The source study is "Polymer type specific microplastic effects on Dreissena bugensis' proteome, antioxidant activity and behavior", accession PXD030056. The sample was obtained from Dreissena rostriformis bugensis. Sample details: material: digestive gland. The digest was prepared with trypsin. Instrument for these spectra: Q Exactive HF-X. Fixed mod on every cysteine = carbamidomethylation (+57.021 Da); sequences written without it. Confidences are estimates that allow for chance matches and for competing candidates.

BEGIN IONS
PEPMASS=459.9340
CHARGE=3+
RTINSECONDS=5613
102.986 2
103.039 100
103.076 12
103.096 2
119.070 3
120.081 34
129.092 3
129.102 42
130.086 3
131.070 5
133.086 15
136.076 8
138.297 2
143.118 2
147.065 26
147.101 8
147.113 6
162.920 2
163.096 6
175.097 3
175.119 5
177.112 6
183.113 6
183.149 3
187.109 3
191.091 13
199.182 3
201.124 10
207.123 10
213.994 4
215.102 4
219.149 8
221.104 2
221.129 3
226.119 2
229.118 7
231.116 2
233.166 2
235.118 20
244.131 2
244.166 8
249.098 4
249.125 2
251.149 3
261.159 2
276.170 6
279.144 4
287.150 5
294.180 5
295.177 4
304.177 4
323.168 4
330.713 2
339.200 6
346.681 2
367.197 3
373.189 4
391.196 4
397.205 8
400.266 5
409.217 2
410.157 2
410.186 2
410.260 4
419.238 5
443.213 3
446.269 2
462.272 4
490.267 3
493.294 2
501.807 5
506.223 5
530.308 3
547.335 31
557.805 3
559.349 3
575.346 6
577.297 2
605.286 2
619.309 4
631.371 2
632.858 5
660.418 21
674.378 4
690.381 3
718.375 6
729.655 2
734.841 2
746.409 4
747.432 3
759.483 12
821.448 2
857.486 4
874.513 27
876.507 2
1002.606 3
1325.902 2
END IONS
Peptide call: LDFKDVLFRPK
Chance of being right: 99%
Mods: none; Molecular formula: C66H104N16O16; Calculated monoisotopic mass: 1376.7816 Da; Error: -1.1 ppm; Matched intensity: 38%; Cleavages seen: 10 of 10; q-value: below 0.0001; Neutral mass: 1376.780 Da; Order not shown by the fragments: none
Identified fragments: 147.113 (y(1)), 244.166 (y(2)), 400.266 (y(3)), 547.335 (y(4)), 660.418 (y(5)), 330.713 (y(5) 2+), 759.483 (y(6)), 874.513 (y(7)), 1002.606 (y(8)), 501.807 (y(8) 2+), 575.346 (y(9) 2+), 632.858 (y(10) 2+), 229.118 (b(2)), 619.309 (b(5)), 718.375 (b(6)), 129.102 (y(1)-H2O), 130.086 (y(1)-NH3), 530.308 (y(4)-NH3), 857.486 (y(7)-NH3), 493.294 (y(8)-NH3 2+), 244.131 (b(4)-NH3 2+), 201.124 (a(2)), 690.381 (a(6)), 391.196 (DFK internal), 490.267 (FKDV internal), 506.223 (DFKD internal), 120.081 (imm F)